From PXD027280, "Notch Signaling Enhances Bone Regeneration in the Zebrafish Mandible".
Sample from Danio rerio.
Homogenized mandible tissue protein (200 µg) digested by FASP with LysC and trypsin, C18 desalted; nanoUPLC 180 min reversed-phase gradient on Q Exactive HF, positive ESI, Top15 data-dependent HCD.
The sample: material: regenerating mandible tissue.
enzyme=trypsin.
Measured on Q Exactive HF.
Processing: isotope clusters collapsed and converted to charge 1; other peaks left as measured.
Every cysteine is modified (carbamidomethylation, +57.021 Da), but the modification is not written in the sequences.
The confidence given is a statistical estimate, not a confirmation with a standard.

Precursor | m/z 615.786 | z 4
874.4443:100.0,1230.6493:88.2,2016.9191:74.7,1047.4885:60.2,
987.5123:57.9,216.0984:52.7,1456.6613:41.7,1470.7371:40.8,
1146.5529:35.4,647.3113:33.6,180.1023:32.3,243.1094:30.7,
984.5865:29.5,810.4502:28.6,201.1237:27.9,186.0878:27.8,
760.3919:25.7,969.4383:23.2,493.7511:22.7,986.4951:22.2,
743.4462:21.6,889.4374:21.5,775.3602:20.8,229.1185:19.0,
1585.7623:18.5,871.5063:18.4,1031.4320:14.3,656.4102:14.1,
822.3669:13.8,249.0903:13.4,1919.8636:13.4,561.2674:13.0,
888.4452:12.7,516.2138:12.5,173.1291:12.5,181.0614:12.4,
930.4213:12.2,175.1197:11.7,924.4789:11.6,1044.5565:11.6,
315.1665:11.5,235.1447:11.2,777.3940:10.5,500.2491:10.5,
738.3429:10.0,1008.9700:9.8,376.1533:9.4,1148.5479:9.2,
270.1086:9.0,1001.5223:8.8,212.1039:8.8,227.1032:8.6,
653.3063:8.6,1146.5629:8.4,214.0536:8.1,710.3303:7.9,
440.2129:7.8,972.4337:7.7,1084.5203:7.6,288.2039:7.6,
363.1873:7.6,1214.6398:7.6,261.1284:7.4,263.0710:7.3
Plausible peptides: {"SQVEPGDYKPEEDPEIFHSEK": 0.99}
Mods: none
Backbone bonds with an ion: 11 of 20
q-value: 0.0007
Species: Danio rerio
Stretches of unproven order: S1-Q2, G6-K9, P10-D13, S19-K21
Labelled peaks:
b2: 216.10
int PGD: 270.11
b3: 315.17
y3: 363.19
y8(2+): 493.75
y4: 500.25
int PGDYK: 561.27
y5: 647.31
y6: 760.39
y7: 889.44
b17-NH3(2+): 972.43
y8: 986.50
y17(2+): 1008.97
y12: 1456.66
y16: 1919.86
y17: 2016.92